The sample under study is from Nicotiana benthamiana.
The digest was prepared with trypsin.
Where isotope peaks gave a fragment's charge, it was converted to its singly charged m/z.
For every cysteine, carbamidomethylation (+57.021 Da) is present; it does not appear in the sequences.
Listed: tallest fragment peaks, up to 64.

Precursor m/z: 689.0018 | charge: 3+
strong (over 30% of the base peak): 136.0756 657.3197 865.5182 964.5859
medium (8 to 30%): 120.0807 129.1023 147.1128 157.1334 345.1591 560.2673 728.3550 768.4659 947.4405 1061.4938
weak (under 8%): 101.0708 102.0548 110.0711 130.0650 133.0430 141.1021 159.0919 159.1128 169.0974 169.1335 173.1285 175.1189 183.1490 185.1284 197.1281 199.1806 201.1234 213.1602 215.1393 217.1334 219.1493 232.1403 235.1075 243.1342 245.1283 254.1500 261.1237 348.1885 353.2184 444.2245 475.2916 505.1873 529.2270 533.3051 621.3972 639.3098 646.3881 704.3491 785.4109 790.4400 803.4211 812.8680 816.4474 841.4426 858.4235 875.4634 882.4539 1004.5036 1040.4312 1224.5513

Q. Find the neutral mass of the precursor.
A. That works out to 2063.984 Da: (m/z − 1.00728) × 3.

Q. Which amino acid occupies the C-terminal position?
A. K = lysine.

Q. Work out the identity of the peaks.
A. y6+ at 657.3197, imm. Y at 136.0756, y7+ at 728.3550, y5+ at 560.2673, a2+ at 157.1334, b9+ at 1061.4938, y1+ at 147.1128, y1-H2O+ at 129.1023, b8+ at 947.4405, b3+ at 345.1591, b2+ at 185.1284, y8+ at 841.4426, b10+ at 1224.5513, y6-H2O+ at 639.3098, b6+ at 704.3491, internal-AP-CO at 141.1021, imm. W at 159.0919, imm. C(cam) at 133.0430, b4+ at 444.2245, internal-AP at 169.0974, y3+ at 348.1885, internal-VL at 213.1602, internal-M[Oxidation]GWN at 505.1873, y9+ at 1004.5036

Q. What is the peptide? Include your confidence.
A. ALCVLM[Oxidation]GWNYLAPPDNSK [99%]

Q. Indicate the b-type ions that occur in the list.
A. b2, b3, b4, b6, b8, b9 and b10.